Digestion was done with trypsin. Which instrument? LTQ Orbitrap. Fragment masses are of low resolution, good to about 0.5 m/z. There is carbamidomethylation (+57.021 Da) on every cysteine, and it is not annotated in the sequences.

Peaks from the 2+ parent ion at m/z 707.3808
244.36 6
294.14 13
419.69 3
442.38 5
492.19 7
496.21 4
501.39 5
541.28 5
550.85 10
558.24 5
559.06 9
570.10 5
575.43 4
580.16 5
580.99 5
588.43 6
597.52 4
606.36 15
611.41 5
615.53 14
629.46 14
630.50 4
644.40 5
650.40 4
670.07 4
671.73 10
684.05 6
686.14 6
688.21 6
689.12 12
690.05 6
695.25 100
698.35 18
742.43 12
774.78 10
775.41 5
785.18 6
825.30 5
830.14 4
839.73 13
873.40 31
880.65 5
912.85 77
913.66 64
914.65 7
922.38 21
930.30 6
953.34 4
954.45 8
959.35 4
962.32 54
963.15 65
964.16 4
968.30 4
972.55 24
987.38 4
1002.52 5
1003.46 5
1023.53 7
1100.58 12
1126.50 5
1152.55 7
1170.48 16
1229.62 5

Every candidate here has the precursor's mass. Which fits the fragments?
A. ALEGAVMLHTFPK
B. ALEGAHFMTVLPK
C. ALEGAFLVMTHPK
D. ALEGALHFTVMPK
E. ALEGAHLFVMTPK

ALEGAVMLHTFPK, choice A. Matching the b and y ions to the spectrum gives 17 for A, 10 for B, 10 for C, 11 for D and 11 for E.

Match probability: 99%
Fragment ions:
y4+: 492.19
b6+: 541.28
y10++: 550.85
y11-H2O++: 606.36
y5-H2O+: 611.41
y11++: 615.53
y5+: 629.46
y5+ 13C: 630.50
y12++: 671.73
precursor-H2O++: 698.35
y6+: 742.43
y7+: 873.40
b9+: 922.38
y8-H2O+: 954.45
y8+: 972.55
b10+: 1023.53
y10+: 1100.58
b11-H2O+: 1152.55
b11+: 1170.48
y11+: 1229.62